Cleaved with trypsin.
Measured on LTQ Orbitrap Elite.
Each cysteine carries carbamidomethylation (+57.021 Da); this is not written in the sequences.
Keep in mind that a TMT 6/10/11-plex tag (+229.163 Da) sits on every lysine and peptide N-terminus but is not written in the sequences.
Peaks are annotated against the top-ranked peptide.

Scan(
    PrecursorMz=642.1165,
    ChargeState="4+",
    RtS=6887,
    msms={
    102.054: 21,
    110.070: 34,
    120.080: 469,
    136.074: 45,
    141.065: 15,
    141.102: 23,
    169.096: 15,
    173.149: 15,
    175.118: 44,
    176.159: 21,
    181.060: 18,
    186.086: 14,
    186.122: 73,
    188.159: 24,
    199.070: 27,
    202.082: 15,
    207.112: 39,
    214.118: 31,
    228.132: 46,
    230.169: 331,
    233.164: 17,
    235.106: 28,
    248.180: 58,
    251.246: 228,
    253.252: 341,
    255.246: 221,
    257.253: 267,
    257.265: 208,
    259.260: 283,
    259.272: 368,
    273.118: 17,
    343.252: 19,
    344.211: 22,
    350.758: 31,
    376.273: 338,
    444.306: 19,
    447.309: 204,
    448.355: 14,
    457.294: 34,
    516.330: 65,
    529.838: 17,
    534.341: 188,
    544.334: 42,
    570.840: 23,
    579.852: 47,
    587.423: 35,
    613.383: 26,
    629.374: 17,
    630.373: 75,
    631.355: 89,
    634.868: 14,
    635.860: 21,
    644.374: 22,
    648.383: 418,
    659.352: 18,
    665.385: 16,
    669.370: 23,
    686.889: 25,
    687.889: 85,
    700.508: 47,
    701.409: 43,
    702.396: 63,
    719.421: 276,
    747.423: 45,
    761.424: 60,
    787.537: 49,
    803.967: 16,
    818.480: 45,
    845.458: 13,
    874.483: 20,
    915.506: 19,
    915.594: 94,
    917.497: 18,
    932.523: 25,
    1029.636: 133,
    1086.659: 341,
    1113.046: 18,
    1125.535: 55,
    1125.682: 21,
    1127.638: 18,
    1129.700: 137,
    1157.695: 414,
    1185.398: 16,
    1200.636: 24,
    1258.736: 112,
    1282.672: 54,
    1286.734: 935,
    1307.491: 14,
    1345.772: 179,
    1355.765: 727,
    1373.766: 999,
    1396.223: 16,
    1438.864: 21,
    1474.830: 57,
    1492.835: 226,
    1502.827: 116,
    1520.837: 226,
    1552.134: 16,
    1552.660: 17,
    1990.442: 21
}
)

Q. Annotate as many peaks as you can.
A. y(1) at 376.273; y(2) at 447.309; y(3) at 534.341; y(4) at 648.383; y(5) at 719.421; y(6) at 818.480; y(7) at 932.523; b(1) at 587.423; b(2) at 700.508; b(2)²⁺ at 350.758; b(3) at 787.537; b(4) at 915.594; b(5) at 1029.636; b(6) at 1086.659; b(7) at 1157.695; b(8) at 1286.734; b(9) at 1373.766; b(10) at 1520.837; b(12)²⁺ at 874.483; y(3)-H2O at 516.330; y(4)-H2O at 630.373; y(4)-NH3 at 631.355; y(5)-H2O at 701.409; y(5)-NH3 at 702.396; y(7)-NH3 at 915.506; b(7)-NH3²⁺ at 570.840; b(8)-H2O²⁺ at 634.868; b(9)-H2O at 1355.765; b(10)-H2O at 1502.827; a(7) at 1129.700; a(8) at 1258.736; a(9) at 1345.772; a(10) at 1492.835; int(AN) at 186.086; int(NV-CO) at 186.122; int(NS) at 202.082; int(SF-CO) at 207.112; int(NV) at 214.118; int(IN) at 228.132; int(SF) at 235.106; int(ANS) at 273.118; imm E at 102.054; imm F at 120.080; intact tag at 230.169

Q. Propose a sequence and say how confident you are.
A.
1. KISQNGAESFINVANSAK (very high)

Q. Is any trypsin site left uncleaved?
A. Uncut after K1; total 1.